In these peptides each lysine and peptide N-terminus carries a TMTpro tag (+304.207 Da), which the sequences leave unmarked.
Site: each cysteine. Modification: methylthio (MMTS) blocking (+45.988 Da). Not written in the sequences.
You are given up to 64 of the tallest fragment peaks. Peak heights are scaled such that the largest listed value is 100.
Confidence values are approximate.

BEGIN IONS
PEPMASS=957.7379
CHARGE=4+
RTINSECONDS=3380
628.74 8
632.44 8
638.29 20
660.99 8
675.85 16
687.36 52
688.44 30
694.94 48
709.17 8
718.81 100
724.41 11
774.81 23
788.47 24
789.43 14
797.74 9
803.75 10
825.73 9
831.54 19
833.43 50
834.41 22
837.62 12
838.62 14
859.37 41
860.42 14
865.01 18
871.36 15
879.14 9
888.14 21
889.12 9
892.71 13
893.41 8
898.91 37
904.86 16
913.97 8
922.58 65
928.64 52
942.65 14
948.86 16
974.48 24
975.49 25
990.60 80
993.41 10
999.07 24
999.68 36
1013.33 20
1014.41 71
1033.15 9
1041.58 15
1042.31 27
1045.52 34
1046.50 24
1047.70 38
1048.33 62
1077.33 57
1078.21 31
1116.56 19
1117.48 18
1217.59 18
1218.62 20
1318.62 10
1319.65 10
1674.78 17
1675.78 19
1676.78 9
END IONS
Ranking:
  NVLSDSRPAMAPGSSHLGAPASTTTAADATPSGSLAR selected as M+1 (80%)
  N(+0.98)VLSDSRPAMAPGSSHLGAPASTTTAADATPSGSLAR (5%)
From protein: Coronin-1B (CORO1B, Q9BR76)
Residues: 410-446
Explained peaks for the leading candidate: 687.36 y7, 788.47 y8, 859.37 y9, 974.48 y10, 1045.52 y11, 1116.56 y12, 1217.59 y13, 1318.62 y14, 1674.78 y18, 999.07 y32+++, 833.43 b5, 888.14 b15++, 1041.58 b18++, 694.94 b18+++, 1077.33 b19++, 990.60 b28+++, 1047.70 b30+++, 789.43 y8 isotope, 834.41 b5 isotope, 860.42 y9 isotope, 1046.50 y11 isotope, 1319.65 y14 isotope, 1675.78 y18 isotope

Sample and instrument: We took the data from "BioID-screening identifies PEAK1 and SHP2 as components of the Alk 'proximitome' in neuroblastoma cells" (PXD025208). Derived from Homo sapiens. The protease here was trypsin. Precursors were fragmented using CID; instrument: Orbitrap Fusion Lumos. Fragment masses are of low resolution, good to about 0.5 m/z.